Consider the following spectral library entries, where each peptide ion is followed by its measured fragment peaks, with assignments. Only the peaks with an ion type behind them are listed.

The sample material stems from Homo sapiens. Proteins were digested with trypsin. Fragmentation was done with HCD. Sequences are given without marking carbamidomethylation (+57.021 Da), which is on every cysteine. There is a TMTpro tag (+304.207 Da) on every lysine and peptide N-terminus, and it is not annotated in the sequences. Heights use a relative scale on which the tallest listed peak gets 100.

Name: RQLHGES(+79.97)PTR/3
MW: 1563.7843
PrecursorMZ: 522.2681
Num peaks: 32
157.108 2 y_1-H2O
158.092 7 y_1-NH3
171.112 2 PT-CO internal
175.118 29 y_1
195.087 2 HG internal
199.107 2 PT internal
231.161 3 b_1++
259.139 3 y_2-NH3
276.165 1 y_2
295.190 2 b_2++
305.214 2 intact tag
351.732 2 b_3++
355.208 3 y_3-H2O
356.192 3 y_3-NH3
373.218 26 y_3
383.185 2 y_7-H3PO4++
420.261 3 b_4++
442.238 5 y_4-H3PO4
448.772 4 b_5++
461.315 2 b_1
489.608 100 precursor-H3PO4+++
513.293 7 b_6++
516.263 4 precursor-H2O+++
547.803 24 b_7-H3PO4++
571.281 3 y_5-H3PO4
572.345 5 b_2-NH3
628.302 12 y_6-H3PO4
646.852 4 b_9-H3PO4++
685.428 4 b_3-NH3
765.361 7 y_7-H3PO4
878.446 3 y_8-H3PO4
1006.501 3 y_9-H3PO4
Confidence: confident

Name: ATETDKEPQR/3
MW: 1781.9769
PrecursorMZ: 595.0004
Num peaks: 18
157.108 10 y_1-H2O
158.092 29 y_1-NH3
175.119 100 y_1
286.150 12 y_2-NH3
305.213 30 intact tag
376.250 16 b_1
383.202 31 y_3-NH3
400.229 76 y_3
477.297 12 b_2
481.289 42 y_5++
588.994 10 precursor-H2O+++
589.326 13 y_7++
606.340 17 b_3
627.862 11 b_6++
692.383 49 b_7++
822.414 32 b_5
961.574 9 y_5
1407.734 8 y_9
Confidence: confident

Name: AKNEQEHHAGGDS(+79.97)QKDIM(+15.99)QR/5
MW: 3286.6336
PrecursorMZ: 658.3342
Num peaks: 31
175.118 35 y_1
286.150 20 y_2-NH3
303.176 15 y_2
305.213 16 intact tag
386.213 11 y_3-CH4SO
461.800 11 b_3++
482.604 18 b_7+++
499.297 51 y_4-CH4SO
526.321 28 b_4++
528.289 36 b_8+++
551.968 27 b_9+++
563.295 21 y_4
590.350 34 b_5++
614.323 10 y_5-CH4SO
614.954 15 y_13+++
628.324 19 b_12+++
628.658 28 b_12+++ iso1
638.736 15 precursor-H3PO4^5
645.533 11 precursor-CH4SO^5
654.872 100 b_6++
654.927 18 precursor-NH3^5
655.130 24 precursor-NH3^5 iso1
655.331 11 precursor-NH3^5 iso2
723.401 83 b_7++
768.889 25 y_11-H3PO4++
804.408 21 y_12-H3PO4++
804.909 25 y_12-H3PO4++ iso1
821.397 12 y_12-CH4SO++
821.898 14 y_12-CH4SO++ iso1
853.397 15 y_12++
853.897 22 y_12++ iso1
Confidence: confident

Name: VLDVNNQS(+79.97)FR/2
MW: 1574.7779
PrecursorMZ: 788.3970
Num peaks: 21
120.080 6 imm(F)
158.092 4 y_1-NH3
175.119 11 y_1
305.213 13 intact tag
322.187 8 y_2
374.181 2 y_6-H3PO4++
376.287 5 a_1
391.208 3 y_3-H3PO4
404.282 7 b_1
517.365 3 b_2
519.266 2 y_4-H3PO4
632.391 12 b_3
731.462 2 b_4
739.405 100 precursor-H3PO4++
747.349 2 y_6-H3PO4
845.503 2 b_5
846.419 19 y_7-H3PO4
959.540 2 b_6
961.445 3 y_8-H3PO4
1074.528 8 y_9-H3PO4
1156.625 2 b_8-H3PO4
Confidence: confident